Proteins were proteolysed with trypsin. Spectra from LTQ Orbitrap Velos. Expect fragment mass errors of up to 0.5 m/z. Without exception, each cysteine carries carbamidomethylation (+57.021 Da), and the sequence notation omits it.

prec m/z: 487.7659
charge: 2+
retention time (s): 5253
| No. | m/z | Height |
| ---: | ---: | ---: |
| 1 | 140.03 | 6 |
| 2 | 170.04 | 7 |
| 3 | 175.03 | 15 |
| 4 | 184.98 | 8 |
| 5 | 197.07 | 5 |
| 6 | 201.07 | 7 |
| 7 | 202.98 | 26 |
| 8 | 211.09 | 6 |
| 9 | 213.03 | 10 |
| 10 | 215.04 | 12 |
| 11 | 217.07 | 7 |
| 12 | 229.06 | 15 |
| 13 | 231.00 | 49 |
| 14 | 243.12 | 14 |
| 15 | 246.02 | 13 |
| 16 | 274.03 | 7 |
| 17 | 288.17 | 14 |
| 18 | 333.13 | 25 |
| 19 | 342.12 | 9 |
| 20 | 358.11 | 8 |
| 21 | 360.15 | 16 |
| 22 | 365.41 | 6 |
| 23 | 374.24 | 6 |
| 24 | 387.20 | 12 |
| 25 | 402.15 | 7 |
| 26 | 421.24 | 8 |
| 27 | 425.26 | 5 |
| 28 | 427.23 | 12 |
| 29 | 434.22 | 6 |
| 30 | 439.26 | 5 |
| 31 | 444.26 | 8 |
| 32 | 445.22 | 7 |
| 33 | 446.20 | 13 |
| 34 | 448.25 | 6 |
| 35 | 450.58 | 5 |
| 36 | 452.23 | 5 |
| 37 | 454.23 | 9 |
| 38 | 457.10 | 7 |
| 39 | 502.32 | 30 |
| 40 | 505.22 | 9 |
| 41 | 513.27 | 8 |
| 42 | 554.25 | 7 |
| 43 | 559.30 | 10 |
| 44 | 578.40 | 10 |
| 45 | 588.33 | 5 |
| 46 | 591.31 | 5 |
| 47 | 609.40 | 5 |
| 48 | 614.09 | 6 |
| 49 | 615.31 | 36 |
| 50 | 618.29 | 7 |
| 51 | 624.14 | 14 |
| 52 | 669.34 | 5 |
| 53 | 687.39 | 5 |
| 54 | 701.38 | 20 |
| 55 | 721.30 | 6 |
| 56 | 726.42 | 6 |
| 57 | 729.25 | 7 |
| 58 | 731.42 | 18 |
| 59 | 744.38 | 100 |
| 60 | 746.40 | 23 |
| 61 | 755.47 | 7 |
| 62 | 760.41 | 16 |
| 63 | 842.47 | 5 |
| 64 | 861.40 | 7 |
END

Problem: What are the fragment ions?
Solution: y1 = 175.03; y2 = 288.17; y3 = 387.20; y4 = 502.32; y5 = 615.31; y6 = 744.38; b2 = 231.00; b3 = 360.15; b5 = 588.33; b6 = 687.39; y6-H2O = 726.42; b2-H2O = 213.03; b3-H2O = 342.12; b6-H2O = 669.34; a2 = 202.98

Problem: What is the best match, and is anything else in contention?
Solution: TEELDVLR (prob. 0.99)

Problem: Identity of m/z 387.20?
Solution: The ion y3 gives the peak at m/z 387.20; it corresponds to the last 3 residues (VLR), charge 1+.

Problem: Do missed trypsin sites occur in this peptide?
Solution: Missed sites: 0.

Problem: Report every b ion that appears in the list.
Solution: b2, b3, b5 and b6.